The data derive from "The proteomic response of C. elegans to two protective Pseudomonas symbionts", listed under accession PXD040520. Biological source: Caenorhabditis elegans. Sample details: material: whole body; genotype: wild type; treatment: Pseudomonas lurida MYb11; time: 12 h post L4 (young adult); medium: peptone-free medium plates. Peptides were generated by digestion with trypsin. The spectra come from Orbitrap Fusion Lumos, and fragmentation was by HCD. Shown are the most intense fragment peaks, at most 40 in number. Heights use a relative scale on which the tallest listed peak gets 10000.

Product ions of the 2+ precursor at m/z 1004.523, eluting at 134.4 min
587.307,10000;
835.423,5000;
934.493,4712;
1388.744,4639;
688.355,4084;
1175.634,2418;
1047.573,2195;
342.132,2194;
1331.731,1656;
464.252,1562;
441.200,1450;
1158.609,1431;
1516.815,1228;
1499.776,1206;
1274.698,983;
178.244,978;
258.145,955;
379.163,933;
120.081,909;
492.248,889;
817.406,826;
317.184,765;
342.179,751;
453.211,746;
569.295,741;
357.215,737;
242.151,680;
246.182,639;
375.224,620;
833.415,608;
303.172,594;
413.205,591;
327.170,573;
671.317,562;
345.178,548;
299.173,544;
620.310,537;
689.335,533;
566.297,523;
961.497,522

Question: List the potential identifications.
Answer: FSSGLQGGVQIVFTPDEVK
Estimated confidence: 99%

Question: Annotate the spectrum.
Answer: 587.307 y5 | 835.423 y7 | 934.493 y8 | 1388.744 y13 | 688.355 y6 | 1175.634 y10 | 1047.573 y9 | 342.132 int. PDE | 1331.731 y12 | 464.252 a5 | 441.200 int. PDEV | 1158.609 y10-NH3 | 1516.815 y14 | 1499.776 y14-NH3 | 1274.698 y11 | 258.145 int. SGL | 379.163 b4 | 120.081 imm. F | 492.248 b5 | 817.406 y7-H2O | 342.179 int. QGGV | 569.295 y5-H2O | 357.215 y3-H2O | 242.151 int. LQ | 246.182 y2 | 375.224 y3 | 833.415 b9 | 671.317 y6-NH3 | 345.178 int. SSGL | 299.173 int. GLQ | 620.310 b6

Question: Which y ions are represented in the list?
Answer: y2, y3, y5, y6, y7, y8, y9, y10, y11, y12, y13 and y14.